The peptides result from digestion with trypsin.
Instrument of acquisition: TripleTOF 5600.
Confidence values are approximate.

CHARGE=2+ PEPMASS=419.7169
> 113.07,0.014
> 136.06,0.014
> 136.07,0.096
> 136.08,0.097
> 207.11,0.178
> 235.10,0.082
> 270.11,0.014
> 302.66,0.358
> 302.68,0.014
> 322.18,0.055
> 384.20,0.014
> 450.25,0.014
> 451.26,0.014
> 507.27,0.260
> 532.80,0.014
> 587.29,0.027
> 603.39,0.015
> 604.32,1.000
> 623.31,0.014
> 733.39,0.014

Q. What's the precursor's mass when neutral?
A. With 1.00728 as the proton mass, (m/z − 1.00728) × 2 = 837.419 Da.

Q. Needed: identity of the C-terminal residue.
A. Arginine, symbol R.

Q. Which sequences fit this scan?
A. AYPGQFR - high

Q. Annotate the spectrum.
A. 136.08: imm. Y, 207.11: a_2, 235.10: b_2, 302.66: y_5(2+), 322.18: y_2, 384.20: y_6(2+), 450.25: y_3, 507.27: y_4, 587.29: y_5-NH3, 604.32: y_5

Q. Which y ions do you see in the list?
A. y2, y3, y4, y5 and y6.